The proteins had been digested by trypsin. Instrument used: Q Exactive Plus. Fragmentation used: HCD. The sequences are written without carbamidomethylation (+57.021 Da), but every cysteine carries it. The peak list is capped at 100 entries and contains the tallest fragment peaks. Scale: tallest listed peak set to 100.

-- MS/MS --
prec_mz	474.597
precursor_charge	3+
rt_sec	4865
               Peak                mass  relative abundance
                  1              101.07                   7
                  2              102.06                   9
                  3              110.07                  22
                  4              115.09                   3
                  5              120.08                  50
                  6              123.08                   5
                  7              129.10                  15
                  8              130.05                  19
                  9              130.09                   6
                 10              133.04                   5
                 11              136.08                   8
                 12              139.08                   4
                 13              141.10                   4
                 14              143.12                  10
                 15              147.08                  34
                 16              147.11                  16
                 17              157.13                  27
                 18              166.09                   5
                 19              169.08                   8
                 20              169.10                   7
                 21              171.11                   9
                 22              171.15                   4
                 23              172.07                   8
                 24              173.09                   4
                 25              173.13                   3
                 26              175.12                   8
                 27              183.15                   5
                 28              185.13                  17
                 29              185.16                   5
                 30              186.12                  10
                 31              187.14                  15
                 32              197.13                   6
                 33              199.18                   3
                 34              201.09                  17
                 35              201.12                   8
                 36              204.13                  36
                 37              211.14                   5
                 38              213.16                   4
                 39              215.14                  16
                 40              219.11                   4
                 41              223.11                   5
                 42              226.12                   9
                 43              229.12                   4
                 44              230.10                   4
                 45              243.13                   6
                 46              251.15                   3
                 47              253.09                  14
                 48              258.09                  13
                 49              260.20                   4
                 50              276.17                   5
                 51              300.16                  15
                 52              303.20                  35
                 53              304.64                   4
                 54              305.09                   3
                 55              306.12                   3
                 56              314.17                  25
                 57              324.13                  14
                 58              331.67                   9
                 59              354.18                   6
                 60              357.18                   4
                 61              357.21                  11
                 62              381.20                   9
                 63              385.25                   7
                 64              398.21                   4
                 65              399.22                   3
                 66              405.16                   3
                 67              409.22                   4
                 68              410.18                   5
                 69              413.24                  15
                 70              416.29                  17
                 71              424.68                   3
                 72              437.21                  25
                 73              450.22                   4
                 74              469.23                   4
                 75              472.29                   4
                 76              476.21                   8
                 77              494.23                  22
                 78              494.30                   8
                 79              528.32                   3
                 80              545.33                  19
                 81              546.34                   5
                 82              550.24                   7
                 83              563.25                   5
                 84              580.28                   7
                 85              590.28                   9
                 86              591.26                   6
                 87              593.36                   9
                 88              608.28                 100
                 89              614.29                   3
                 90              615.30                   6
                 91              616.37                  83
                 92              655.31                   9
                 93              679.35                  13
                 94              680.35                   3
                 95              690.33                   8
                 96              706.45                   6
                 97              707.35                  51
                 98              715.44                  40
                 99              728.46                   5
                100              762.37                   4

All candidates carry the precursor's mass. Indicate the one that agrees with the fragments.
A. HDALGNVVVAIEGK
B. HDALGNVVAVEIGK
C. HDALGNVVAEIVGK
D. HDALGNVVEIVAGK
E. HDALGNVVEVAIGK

Choose C, HDALGNVVAEIVGK.

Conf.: almost certain
Annotation:
m/z 147.11: y1
m/z 204.13: y2
m/z 303.20: y3
m/z 416.29: y4
m/z 545.33: y5
m/z 616.37: y6
m/z 715.44: y7
m/z 253.09: b2
m/z 324.13: b3
m/z 437.21: b4
m/z 219.11: b4(2+)
m/z 494.23: b5
m/z 608.28: b6
m/z 304.64: b6(2+)
m/z 707.35: b7
m/z 354.18: b7(2+)
m/z 129.10: y1-H2O
m/z 130.09: y1-NH3
m/z 186.12: y2-H2O
m/z 306.12: b3-H2O
m/z 690.33: b7-NH3
m/z 409.22: a4
m/z 580.28: a6
m/z 679.35: a7
m/z 143.12: int(LG-CO)
m/z 157.13: int(AL-CO)
m/z 171.11: int(LG)
m/z 172.07: int(GN)
m/z 173.09: int(AE-CO)
m/z 185.13: int(AL)
m/z 185.16: int(IV-CO)
m/z 201.09: int(AE)
m/z 213.16: int(IV)
m/z 215.14: int(EI-CO)
m/z 243.13: int(EI)
m/z 300.16: int(DAL)
m/z 314.17: int(AEI)
m/z 357.18: int(DALG)
m/z 399.22: int(VVAE)
m/z 413.24: int(VAEI)
m/z 102.06: Imm-E
m/z 110.07: Imm-H